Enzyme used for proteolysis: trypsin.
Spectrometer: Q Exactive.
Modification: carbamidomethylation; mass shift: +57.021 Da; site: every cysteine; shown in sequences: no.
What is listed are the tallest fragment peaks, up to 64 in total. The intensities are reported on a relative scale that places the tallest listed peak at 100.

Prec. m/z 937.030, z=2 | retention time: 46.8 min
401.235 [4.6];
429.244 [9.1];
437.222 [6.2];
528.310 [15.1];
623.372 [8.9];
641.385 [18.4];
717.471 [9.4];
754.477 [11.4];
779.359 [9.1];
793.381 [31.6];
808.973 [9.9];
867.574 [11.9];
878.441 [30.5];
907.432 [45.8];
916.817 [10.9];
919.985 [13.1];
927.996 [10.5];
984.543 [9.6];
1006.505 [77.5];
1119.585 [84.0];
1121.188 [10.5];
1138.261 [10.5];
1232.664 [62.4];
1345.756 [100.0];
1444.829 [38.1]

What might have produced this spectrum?
SLDLVLILVNPATSFDR
Certainty: confident

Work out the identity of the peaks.
1345.76 (y(12)), 1119.59 (y(10)), 1006.51 (y(9)), 1232.66 (y(11)), 907.43 (y(8)), 1444.83 (y(13)), 793.38 (y(7)), 641.39 (b(6)), 528.31 (b(5)), 867.57 (b(8)), 754.48 (b(7)), 429.24 (b(4)), 623.37 (b(6)-H2O), 437.22 (y(3))